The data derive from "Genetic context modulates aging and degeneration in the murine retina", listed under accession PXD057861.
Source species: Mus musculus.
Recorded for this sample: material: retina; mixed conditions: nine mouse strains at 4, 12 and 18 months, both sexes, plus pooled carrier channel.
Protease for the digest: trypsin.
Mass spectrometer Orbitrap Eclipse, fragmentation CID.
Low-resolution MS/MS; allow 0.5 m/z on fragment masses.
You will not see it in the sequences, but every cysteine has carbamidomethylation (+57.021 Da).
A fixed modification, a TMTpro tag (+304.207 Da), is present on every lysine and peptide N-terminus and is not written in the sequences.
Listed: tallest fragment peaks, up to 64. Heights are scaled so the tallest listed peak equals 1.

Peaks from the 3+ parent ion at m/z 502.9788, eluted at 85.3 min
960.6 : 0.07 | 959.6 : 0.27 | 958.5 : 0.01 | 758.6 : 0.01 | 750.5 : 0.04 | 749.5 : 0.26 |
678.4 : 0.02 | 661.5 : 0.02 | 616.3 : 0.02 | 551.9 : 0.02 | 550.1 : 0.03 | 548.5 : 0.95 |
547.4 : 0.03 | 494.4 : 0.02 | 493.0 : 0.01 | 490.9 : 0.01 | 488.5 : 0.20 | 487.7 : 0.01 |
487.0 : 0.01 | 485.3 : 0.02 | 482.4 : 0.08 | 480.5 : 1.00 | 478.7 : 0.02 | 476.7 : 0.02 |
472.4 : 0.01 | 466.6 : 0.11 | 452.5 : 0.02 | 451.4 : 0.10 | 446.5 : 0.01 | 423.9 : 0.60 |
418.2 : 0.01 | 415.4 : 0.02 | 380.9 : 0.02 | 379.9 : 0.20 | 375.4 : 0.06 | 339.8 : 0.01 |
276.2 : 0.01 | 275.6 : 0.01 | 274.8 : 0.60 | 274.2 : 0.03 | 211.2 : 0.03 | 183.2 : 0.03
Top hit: IMEAPIPK (0.99)
Modified residues: only the fixed ones | Elemental formula: C57[13C]14H121N11[15N]4O17S | Precursor mass error: +0.6 ppm | Bond coverage: 5 of 7 | Organism: Mus musculus | Observed mass: 1505.915 Da | Order not shown by the fragments: I1-E3
Fragment matches:
451.4	y1 +K
548.5	y2 +P
274.8	y2++
758.6	y4 +PI
379.9	y4++
678.4	b3 +IME
749.5	b4 +A
375.4	b4++
423.9	b5++ +P
959.6	b6 +I
480.5	b6++
452.5	y1 13C
750.5	b4 13C
960.6	b6 13C